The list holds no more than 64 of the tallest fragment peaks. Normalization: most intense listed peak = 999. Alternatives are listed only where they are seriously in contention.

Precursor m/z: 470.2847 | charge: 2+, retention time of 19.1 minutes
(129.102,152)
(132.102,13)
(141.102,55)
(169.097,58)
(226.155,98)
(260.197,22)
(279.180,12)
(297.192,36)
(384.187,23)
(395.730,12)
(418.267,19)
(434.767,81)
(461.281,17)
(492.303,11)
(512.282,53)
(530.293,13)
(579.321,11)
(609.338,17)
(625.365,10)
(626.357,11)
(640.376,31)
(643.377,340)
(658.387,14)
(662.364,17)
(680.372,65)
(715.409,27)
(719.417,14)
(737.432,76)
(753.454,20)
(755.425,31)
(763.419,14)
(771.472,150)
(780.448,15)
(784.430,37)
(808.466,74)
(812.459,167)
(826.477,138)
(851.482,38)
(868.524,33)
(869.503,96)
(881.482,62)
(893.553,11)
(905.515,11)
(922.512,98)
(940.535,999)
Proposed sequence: APKPQGTKI, probability 99%
Theoretical neutral mass: 938.5549 Da
Explained intensity: 34%
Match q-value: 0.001
Protein's organism: Homo sapiens
Measured neutral mass: 938.555 Da
Order not shown by the fragments: P4-Q5
Peak annotations: 132.102 -> y1, 260.197 -> y2, 418.267 -> y4, 643.377 -> y6, 771.472 -> y7, 868.524 -> y8, 434.767 -> y8^2+, 169.097 -> b2, 297.192 -> b3, 579.321 -> b6, 680.372 -> b7, 808.466 -> b8, 625.365 -> y6-H2O, 753.454 -> y7-H2O, 279.180 -> b3-H2O, 662.364 -> b7-H2O, 395.730 -> b8-H2O^2+, 141.102 -> a2, 461.281 -> p-H2O^2+, 384.187 -> PQGT internal, 512.282 -> PQGTK internal, 609.338 -> PKPQGT internal

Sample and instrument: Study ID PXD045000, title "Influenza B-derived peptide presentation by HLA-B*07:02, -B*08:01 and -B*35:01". Biological source: Homo sapiens. Sample conditions: strain: C1R.B*07:02; material: B-lymphoblastoid cells; genotype: transfected with HLA-B*07:02; treatment: uninfected; extract: HLA class I peptides immunopurified with W6/32 antibody; fraction: pool 6. Digestion enzyme: none used. Instrument of acquisition: Q Exactive.